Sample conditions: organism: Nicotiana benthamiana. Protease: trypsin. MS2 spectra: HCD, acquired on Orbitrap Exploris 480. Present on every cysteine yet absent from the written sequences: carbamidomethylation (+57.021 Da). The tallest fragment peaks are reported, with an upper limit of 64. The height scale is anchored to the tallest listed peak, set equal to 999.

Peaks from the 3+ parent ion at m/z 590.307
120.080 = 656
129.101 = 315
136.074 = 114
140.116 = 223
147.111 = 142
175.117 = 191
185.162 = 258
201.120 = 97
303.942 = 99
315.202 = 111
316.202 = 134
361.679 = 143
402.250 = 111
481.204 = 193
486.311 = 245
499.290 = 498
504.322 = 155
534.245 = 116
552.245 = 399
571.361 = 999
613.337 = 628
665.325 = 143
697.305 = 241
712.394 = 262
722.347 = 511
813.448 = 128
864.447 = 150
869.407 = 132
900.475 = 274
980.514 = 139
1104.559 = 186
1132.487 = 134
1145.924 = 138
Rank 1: HSQQAIGFSTVNPNIR (prob. 0.99)
Elemental formula: C76H121N25O24
Monoisotopic mass: 1767.9016 Da
Explained intensity: 54%
Bond coverage: 10 of 15
Annotation:
120.080 = 656 <imm(F)>
129.101 = 315 <?>
136.074 = 114 <?>
140.116 = 223 <?>
147.111 = 142 <?>
175.117 = 191 <y(1)>
185.162 = 258 <?>
201.120 = 97 <int TV>
303.942 = 99 <?>
315.202 = 111 <?>
316.202 = 134 <?>
361.679 = 143 <b(7)^2>
402.250 = 111 <?>
481.204 = 193 <b(4)>
486.311 = 245 <?>
499.290 = 498 <y(4)>
504.322 = 155 <?>
534.245 = 116 <?>
552.245 = 399 <b(5)>
571.361 = 999 <?>
613.337 = 628 <y(5)>
665.325 = 143 <b(6)>
697.305 = 241 <?>
712.394 = 262 <y(6)>
722.347 = 511 <b(7)>
813.448 = 128 <y(7)>
864.447 = 150 <?>
869.407 = 132 <b(8)>
900.475 = 274 <y(8)>
980.514 = 139 <?>
1104.559 = 186 <y(10)>
1132.487 = 134 <?>
1145.924 = 138 <?>